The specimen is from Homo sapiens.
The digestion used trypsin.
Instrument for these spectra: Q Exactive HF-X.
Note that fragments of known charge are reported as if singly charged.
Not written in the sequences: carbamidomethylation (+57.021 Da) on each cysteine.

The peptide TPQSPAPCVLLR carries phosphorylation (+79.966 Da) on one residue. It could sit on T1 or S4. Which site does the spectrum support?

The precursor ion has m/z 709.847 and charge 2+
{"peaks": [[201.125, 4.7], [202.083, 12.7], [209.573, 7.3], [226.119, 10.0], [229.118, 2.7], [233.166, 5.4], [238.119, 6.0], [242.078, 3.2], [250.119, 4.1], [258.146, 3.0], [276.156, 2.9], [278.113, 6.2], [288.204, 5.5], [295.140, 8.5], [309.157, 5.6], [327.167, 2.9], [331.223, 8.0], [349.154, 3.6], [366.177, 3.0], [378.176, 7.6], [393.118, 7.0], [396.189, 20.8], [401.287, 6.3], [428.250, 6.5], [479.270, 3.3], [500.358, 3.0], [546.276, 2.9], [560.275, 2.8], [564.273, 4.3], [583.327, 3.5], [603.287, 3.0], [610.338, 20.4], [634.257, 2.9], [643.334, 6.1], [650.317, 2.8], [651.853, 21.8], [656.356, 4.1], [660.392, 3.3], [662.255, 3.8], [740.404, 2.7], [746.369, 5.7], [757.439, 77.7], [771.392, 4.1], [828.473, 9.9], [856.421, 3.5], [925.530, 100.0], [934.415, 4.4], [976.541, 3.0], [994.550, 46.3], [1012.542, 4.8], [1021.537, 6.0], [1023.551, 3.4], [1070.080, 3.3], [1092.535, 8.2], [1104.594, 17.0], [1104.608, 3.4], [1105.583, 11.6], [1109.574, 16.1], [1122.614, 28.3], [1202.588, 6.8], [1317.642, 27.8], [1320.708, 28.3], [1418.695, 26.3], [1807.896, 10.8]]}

site: S4 | peptide: TPQS[Phospho]PAPCVLLR. b3 at 327.167, y9 at 1092.535 and y11 at 1317.642: consistent with S4, not with T1.

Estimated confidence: confident, 99%
Assignments:
ion	m/z
internal-PQ	226.119
y2	288.204
b3-H2O	309.157
b3	327.167
internal-PQS[Phospho]	393.118
b4-H3PO4	396.189
y3	401.287
y4	500.358
b6-H3PO4	564.273
internal-PCVLL	583.327
y11-H3PO4^2+	610.338
a6	634.257
y11-H2O^2+	650.317
y5	660.392
b6	662.255
y6-NH3	740.404
y6	757.439
y7	828.473
y8	925.530
y9-H3PO4	994.550
y9	1092.535
y10-H3PO4	1122.614
y10-H2O	1202.588
y11	1317.642
precursor	1418.695